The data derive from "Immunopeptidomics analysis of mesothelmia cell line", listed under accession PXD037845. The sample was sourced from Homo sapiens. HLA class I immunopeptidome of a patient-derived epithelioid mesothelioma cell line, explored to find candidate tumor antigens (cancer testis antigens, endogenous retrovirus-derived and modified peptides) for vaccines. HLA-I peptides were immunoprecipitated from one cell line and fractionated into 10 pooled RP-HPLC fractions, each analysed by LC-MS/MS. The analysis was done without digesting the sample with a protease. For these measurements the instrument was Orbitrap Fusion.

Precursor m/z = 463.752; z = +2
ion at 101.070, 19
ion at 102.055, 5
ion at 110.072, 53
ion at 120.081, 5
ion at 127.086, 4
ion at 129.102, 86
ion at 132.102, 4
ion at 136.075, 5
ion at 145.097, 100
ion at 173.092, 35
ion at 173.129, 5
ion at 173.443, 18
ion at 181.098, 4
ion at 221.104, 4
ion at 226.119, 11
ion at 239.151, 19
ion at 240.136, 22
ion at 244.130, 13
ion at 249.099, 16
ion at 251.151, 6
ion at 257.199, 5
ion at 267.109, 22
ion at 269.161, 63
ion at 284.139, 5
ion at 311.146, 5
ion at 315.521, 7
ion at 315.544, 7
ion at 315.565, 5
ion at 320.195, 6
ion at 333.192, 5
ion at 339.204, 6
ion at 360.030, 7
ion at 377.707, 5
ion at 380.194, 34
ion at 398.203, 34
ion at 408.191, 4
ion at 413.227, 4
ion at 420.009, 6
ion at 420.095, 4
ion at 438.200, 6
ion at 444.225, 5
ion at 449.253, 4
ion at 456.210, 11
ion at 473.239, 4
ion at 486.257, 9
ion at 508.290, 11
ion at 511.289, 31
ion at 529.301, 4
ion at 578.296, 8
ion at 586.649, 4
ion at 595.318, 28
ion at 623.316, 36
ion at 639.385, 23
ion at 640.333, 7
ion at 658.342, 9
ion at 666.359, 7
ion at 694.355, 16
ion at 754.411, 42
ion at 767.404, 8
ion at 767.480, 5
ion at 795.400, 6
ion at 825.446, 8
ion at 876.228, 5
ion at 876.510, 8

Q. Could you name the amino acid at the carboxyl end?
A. L/I (leucine or isoleucine).

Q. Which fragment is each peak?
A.
102.055  imm. E
110.072  imm. H
132.102  y1
145.097  a2
173.092  b2
244.130  internal DK
249.099  internal EH-18
251.151  y2-18
267.109  internal EH
269.161  y2
320.195  y5(2+)
377.707  y6(2+)
380.194  y3-18
398.203  y3
413.227  y7(2+)
486.257  internal DKLE
508.290  internal KLEH
511.289  y4
529.301  b5
639.385  y5
640.333  b6-18
658.342  b6
754.411  y6
767.404  a7
795.400  b7
825.446  y7

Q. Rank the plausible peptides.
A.
#1 TADKLEHL, probability 0.99

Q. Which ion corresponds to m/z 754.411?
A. The peak at m/z 754.411 is y6: the last 6 residues (DKLEHL), charge 1+.

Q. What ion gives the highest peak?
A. mz=145.097; ion=a2; description=the first 2 residues (TA), charge 1+, minus CO

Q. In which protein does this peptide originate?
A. BLOC-2 complex member HPS5 (HPS5, Q9UPZ3), residues 394 to 401.

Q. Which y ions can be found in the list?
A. y1, y2, y3, y4, y5, y6 and y7.